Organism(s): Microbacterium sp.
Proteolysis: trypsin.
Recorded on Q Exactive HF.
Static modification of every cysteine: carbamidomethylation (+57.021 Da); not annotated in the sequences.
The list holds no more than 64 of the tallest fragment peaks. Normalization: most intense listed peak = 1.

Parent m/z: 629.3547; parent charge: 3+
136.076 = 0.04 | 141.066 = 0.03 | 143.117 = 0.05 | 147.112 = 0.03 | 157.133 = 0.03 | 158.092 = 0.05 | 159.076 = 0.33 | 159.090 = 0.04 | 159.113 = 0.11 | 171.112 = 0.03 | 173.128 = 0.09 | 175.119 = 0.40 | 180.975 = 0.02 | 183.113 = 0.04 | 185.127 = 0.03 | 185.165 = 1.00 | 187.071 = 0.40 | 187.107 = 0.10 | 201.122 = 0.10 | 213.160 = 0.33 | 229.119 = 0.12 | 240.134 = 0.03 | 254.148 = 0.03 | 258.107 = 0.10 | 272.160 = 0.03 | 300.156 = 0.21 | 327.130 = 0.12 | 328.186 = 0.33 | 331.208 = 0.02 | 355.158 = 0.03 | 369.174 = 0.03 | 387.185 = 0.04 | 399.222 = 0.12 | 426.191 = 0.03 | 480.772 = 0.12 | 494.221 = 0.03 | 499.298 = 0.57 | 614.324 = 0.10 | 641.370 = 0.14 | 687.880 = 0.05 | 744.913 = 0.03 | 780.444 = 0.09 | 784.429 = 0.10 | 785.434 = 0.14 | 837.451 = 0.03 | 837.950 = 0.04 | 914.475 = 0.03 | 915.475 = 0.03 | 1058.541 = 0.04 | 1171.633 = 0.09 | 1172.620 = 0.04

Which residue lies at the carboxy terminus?
Arginine, i.e. R.

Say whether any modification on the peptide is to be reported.
No.

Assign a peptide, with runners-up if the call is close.
VLDAISVLDYRPNLAAR
How sure: near certain

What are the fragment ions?
136.076 -> Imm-Y, 157.133 -> internal-AI-CO, 158.092 -> y1-NH3, 159.113 -> internal-SV-CO, 173.128 -> internal-IS-CO, 175.119 -> y1, 183.113 -> internal-IS-H2O, 185.127 -> internal-AI, 185.165 -> a2, 187.107 -> internal-SV, 201.122 -> internal-IS, 213.160 -> b2, 229.119 -> internal-LD, 254.148 -> internal-AIS-H2O, 272.160 -> internal-AIS, 300.156 -> internal-LDA, 328.186 -> b3, 387.185 -> internal-DAIS, 399.222 -> b4, 480.772 -> y8++, 641.370 -> y6, 687.880 -> y12++, 780.444 -> y7-NH3, 785.434 -> b14++, 837.451 -> y15++, 837.950 -> y15++ isotope, 1058.541 -> y9-NH3
Looks chimeric with: DAASVGVTASLEGIDPAGVR [z=3] - 187.071 -> b2, 258.107 -> b3, 331.208 -> y3, 499.298 -> y5, 614.324 -> y6, 784.429 -> y8